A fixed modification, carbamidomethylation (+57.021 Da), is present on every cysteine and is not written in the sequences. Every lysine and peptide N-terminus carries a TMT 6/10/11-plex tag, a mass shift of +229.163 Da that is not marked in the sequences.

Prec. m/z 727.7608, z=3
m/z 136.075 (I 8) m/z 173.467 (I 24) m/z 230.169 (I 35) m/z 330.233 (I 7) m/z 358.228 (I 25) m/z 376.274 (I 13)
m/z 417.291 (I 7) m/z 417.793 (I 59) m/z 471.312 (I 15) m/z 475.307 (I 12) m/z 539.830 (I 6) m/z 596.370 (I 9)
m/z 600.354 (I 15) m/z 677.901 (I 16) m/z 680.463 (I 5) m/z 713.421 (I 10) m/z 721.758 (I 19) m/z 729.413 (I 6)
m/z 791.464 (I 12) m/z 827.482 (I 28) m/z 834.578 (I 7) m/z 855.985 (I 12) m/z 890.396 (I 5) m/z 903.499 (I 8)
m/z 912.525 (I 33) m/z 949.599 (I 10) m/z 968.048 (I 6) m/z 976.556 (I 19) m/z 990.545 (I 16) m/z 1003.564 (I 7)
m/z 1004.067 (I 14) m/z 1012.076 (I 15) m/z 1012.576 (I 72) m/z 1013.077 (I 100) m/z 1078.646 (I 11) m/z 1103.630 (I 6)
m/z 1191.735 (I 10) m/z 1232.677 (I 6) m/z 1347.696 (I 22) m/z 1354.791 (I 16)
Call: QLEQVYLEDTKK
Chance of being right: 0.99
Not ruled out: none in contention
PTMs: only the fixed ones; Chemical formula: C90[13C]12H168N19[15N]3O29; Mass error: -2.5 ppm; Explained intensity: 60%; Backbone bonds with an ion: 9 of 11; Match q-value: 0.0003; Protein: Coatomer subunit beta (CTHT_0034860, G0S6G7); Position in protein: 641-652; Observed mass: 2180.261 Da
Fragment ions: 376.274 = y1 | 834.578 = y3 | 417.793 = y3²⁺ | 949.599 = y4 | 475.307 = y4²⁺ | 1078.646 = y5 | 539.830 = y5²⁺ | 1191.735 = y6 | 596.370 = y6²⁺ | 1354.791 = y7 | 677.901 = y7²⁺ | 791.464 = y9²⁺ | 855.985 = y10²⁺ | 912.525 = y11²⁺ | 358.228 = b1 | 471.312 = b2 | 600.354 = b3 | 827.482 = b5 | 990.545 = b6 | 1103.630 = b7 | 1232.677 = b8 | 1347.696 = b9 | 903.499 = b11²⁺ | 330.233 = a1 | 721.758 = precursor-H2O³⁺ | 136.075 = Imm-Y | 230.169 = intact tag

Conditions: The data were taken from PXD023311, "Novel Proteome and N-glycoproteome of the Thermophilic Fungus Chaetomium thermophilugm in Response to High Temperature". The origin of the sample is Thermochaetoides thermophila. Sample details: strain: CGMCC 3.17990; material: mycelium; medium: CCM medium; time: 3 days growth; temperature: 30, 50 and 55 °C mixed in one TMT set; fraction: 17. The peptides result from digestion with trypsin. Instrument: Q Exactive Plus (fragmentation by HCD).